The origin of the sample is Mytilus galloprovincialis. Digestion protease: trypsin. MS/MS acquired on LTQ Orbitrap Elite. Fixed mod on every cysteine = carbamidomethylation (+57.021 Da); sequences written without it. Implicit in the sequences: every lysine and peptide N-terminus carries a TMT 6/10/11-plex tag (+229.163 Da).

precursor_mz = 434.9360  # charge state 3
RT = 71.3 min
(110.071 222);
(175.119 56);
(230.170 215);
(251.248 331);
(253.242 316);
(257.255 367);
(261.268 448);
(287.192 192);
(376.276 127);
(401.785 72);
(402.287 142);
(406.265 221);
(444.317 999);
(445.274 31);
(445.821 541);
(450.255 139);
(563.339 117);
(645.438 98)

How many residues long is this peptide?
7 residues.

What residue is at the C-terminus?
K, that is, lysine.

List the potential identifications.
GYLHNIK [good]

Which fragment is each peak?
{"Imm-H": 110.07, "intact tag": 230.17, "b1+": 287.19, "y1+": 376.28, "b2+": 450.26, "b3+": 563.34}